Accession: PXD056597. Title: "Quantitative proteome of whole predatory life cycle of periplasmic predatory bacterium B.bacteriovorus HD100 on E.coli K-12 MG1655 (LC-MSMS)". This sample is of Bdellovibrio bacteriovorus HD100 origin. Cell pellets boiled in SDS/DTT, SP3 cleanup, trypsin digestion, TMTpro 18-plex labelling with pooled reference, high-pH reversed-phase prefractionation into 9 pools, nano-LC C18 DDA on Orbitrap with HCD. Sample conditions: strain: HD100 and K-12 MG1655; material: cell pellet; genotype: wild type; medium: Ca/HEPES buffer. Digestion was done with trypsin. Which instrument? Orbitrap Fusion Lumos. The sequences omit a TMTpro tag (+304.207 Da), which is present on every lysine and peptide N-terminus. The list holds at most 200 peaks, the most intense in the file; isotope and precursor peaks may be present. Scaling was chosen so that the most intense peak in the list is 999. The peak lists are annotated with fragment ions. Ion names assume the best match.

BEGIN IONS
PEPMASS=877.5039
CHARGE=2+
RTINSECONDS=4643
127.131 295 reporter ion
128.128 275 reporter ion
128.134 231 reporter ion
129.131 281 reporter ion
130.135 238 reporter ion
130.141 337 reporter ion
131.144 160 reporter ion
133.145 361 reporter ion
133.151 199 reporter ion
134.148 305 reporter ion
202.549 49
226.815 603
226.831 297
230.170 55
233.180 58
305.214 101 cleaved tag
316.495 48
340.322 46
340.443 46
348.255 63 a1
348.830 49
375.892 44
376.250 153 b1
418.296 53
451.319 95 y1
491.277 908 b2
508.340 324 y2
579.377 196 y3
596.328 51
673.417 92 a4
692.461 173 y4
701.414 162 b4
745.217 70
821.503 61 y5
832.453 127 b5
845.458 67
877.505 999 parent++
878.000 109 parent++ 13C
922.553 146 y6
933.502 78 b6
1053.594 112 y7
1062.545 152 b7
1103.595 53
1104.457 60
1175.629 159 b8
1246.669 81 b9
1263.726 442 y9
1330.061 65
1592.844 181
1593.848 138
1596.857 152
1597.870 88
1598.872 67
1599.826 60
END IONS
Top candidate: ADPLMTELAGK [very high, 99%]
Molecular formula: C65[13C]14H134N14[15N]4O23S
Calculated monoisotopic mass: 1752.9941 Da
Precursor error: -0.5 ppm
Share of listed intensity explained: 76%
Bond coverage: 9 of 10
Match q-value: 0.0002
Protein: Penicillin G acylase (Bd2313, Q6MKS0)
Location: 165-175
Protein's organism: Bdellovibrio bacteriovorus
Neutral mass: 1752.993 Da